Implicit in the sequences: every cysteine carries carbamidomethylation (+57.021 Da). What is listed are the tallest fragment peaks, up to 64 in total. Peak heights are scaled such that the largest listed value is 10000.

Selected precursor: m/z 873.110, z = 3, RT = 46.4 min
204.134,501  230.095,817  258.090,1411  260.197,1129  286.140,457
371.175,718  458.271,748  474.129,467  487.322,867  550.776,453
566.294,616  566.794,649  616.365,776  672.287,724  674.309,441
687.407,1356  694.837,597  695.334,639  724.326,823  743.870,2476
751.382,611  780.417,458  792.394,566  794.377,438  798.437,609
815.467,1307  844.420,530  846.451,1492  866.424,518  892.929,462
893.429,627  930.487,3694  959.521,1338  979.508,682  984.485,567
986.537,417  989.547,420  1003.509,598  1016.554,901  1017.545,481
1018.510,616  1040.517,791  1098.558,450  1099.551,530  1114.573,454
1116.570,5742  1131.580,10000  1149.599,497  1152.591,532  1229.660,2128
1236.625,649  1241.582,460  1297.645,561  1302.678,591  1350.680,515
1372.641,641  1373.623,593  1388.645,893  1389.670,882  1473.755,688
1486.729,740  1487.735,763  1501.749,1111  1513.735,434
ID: LSTRPSGFLGDPCLWDQAEQVLK
Probability: 99%
Elemental formula: C116H181N31O36S
Backbone bonds with an ion: 14 of 22
From protein: Threonine--tRNA ligase, mitochondrial (TARS2, Q9BW92)
Residues: 494-516
Species: Homo sapiens
Explained peaks:
204.134,501[?]  230.095,817[internal-PC-CO]  258.090,1411[internal-PC]  260.197,1129[y2]  286.140,457[internal-LGD]
371.175,718[internal-PCL]  458.271,748[b4]  474.129,467[?]  487.322,867[y4]  550.776,453[?]
566.294,616[b11^2]  566.794,649[b11^2 13C]  616.365,776[y5]  672.287,724[?]  674.309,441[?]
687.407,1356[y6]  694.837,597[b13^2]  695.334,639[y11^2]  724.326,823[?]  743.870,2476[y12^2]
751.382,611[b14^2]  780.417,458[?]  792.394,566[y13-H2O^2]  794.377,438[?]  798.437,609[y7-NH3]
815.467,1307[y7]  844.420,530[b15^2]  846.451,1492[b8]  866.424,518[?]  892.929,462[b16-H2O^2]
893.429,627[b16-NH3^2]  930.487,3694[y8]  959.521,1338[b9]  979.508,682[?]  984.485,567[?]
986.537,417[?]  989.547,420[?]  1003.509,598[?]  1016.554,901[b10]  1017.545,481[?]
1018.510,616[?]  1040.517,791[?]  1098.558,450[y9-H2O]  1099.551,530[y9-NH3]  1114.573,454[b11-NH3]
1116.570,5742[y9]  1131.580,10000[b11]  1149.599,497[?]  1152.591,532[?]  1229.660,2128[y10]
1236.625,649[?]  1241.582,460[?]  1297.645,561[?]  1302.678,591[?]  1350.680,515[?]
1372.641,641[y11-NH3]  1373.623,593[?]  1388.645,893[b13]  1389.670,882[y11]  1473.755,688[a14]
1486.729,740[y12]  1487.735,763[y12 13C]  1501.749,1111[b14]  1513.735,434[?]

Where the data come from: Organism: Homo sapiens. The sample: run type: fraction series; strain: Hep3B; material: cells; health: hepatocellular carcinoma; method: Q Exactive, data-dependent LC-MS/MS; fraction: fraction 13. Fragment ions were generated by HCD.